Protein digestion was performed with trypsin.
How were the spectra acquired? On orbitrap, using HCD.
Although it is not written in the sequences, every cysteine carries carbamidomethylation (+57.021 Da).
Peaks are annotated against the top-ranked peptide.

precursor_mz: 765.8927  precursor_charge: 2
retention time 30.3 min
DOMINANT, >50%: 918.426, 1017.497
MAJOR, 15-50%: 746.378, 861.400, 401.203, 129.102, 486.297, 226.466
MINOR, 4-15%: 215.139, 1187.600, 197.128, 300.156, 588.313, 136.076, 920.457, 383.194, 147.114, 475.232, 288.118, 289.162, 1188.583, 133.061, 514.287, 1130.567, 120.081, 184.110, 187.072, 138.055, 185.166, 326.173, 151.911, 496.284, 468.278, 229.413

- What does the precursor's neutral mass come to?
  1529.771 Da. Working: subtract the proton mass 1.00728 from the m/z, then multiply by 2.

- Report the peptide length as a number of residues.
  16 residues long.

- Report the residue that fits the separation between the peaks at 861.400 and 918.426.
  Taking the difference yields 57.026, in agreement with glycine (G), residue mass 57.021.

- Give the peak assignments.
  y3+ +GGR at 289.162, y6+ +IGE at 588.313, y8+ +GT at 746.378, y9+ +N[Deamidated] at 861.400, y10+ +G at 918.426, y11+ +V at 1017.497, y13+ +GL at 1187.600, b2+ +LT at 215.139, b4+ +EG at 401.203, b5+ +L at 514.287, b2-H2O+ at 197.128, b3-H2O+ at 326.173, b4-H2O+ at 383.194, int EG at 187.072, int TEG at 288.118, int EGL at 300.156

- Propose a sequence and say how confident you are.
    LTEGLVGN[Deamidated]GTIGEGGR: very high, 99%